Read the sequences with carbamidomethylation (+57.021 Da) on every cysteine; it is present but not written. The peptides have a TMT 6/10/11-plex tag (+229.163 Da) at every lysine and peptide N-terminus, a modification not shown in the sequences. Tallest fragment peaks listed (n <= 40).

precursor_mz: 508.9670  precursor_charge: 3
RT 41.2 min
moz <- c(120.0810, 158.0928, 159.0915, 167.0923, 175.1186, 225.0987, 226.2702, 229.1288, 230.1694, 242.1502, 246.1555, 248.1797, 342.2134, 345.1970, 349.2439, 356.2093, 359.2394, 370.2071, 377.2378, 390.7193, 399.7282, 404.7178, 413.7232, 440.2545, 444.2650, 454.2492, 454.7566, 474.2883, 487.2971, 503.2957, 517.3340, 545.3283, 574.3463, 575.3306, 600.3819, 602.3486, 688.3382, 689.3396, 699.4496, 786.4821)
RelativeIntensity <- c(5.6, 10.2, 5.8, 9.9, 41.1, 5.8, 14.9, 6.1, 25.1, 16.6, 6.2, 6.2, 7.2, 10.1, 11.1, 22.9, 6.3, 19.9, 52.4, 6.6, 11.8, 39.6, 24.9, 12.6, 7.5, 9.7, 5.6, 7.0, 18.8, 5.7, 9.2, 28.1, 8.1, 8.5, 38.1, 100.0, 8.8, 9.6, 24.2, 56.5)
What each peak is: 175.12 = y1, 246.16 = y2, 359.24 = y3, 487.30 = y4, 600.38 = y5, 699.45 = y6, 786.48 = y7, 377.24 = b1, 474.29 = b2, 545.33 = b3, 602.35 = b4, 370.21 = b5(2+), 413.72 = b6(2+), 158.09 = y1-NH3, 229.13 = y2-NH3, 342.21 = y3-NH3, 404.72 = b6-H2O(2+), 454.25 = b7-H2O(2+), 349.24 = a1, 517.33 = a3, 225.10 = HS internal, 242.15 = IQ internal, 120.08 = Imm-F, 230.17 = whole tag
Suggested sequence: FPAGHSVIQLAR (confidence 0.99)
Mods: only the fixed ones
Molecular formula: C67[13C]4H114N19[15N]O17
Calculated mass: 1523.8775 Da
Error: +1.1 ppm
Intensity explained: 79%
Backbone bonds with an ion: 11 of 11
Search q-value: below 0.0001
From protein: Chromobox protein homolog 8 (CBX8, Q9HC52)
Location: 241-252

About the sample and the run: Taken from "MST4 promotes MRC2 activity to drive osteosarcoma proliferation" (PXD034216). The sample analysed here came from Homo sapiens. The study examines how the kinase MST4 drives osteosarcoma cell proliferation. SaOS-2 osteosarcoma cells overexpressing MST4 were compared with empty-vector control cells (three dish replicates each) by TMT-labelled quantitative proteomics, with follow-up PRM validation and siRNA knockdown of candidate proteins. Recorded for this sample: strain: SaOS-2; material: osteosarcoma cells; tmt mix: MST4 overexpression and empty vector control, three replicates each. The proteins were cleaved with trypsin. Spectra were acquired by HCD fragmentation; the instrument was Orbitrap Fusion.